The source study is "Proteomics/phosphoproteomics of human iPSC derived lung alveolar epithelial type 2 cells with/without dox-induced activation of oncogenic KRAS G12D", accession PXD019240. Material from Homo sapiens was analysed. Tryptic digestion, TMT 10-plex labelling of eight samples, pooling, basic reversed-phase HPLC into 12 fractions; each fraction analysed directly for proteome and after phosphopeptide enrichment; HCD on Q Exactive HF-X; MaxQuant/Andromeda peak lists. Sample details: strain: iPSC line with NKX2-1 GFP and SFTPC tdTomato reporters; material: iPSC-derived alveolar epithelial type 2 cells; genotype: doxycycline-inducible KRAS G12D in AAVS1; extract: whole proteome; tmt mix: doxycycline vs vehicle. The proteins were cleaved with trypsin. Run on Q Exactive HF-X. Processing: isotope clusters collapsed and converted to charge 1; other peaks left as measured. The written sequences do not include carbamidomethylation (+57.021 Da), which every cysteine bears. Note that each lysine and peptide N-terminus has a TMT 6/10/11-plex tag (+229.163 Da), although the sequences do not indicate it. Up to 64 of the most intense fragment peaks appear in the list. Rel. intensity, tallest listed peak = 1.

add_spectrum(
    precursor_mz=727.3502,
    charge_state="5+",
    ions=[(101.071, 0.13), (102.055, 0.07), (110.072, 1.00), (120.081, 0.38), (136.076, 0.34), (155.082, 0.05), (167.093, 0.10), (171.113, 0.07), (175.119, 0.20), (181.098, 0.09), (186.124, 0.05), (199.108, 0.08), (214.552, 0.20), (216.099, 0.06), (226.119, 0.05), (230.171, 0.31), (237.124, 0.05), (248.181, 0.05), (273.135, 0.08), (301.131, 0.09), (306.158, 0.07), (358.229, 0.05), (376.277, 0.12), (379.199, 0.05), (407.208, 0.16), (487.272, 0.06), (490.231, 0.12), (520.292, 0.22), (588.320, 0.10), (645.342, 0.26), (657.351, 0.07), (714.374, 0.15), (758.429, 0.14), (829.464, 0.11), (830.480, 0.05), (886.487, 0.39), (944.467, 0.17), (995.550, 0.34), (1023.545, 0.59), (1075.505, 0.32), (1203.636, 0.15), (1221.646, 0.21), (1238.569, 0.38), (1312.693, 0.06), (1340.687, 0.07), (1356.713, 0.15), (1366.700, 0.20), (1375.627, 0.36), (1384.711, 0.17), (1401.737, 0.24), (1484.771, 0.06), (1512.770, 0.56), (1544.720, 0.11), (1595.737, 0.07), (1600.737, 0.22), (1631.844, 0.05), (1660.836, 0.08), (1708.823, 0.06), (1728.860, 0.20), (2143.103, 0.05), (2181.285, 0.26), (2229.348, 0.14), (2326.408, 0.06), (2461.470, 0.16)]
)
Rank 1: QETGIAGHPTYQFSANTGPAHYMTEGHLTMR
Conf.: 0.99
Modifications: only the fixed ones; Chemical formula: C155[13C]4H239N44[15N]O49S2; Share of listed intensity explained: 82%; Organism: Homo sapiens
What each peak is: 101.071 immonium Q | 102.055 immonium E | 110.072 immonium H | 120.081 immonium F | 136.076 immonium Y | 155.082 internal GP | 171.113 internal GI | 175.119 y1 | 181.098 internal PT-H2O | 199.108 internal PT | 216.099 internal NT | 226.119 internal GPA | 230.171 whole tag | 273.135 internal HY-CO | 301.131 internal HY | 306.158 y2 | 358.229 b1 | 407.208 y3 | 487.272 b2 | 490.231 internal PTYQ | 520.292 y4 | 588.320 b3 | 645.342 b4 | 657.351 y5 | 714.374 y6 | 758.429 b5 | 829.464 b6 | 830.480 b6 isotope | 886.487 b7 | 944.467 y8 | 995.550 a8 | 1023.545 b8 | 1075.505 y9 | 1203.636 b10-H2O | 1221.646 b10 | 1238.569 y10 | 1356.713 a11 | 1366.700 b11-H2O | 1375.627 y11 | 1384.711 b11 | 1484.771 a12 | 1512.770 b12 | 1600.737 y14 | 1728.860 b14-H2O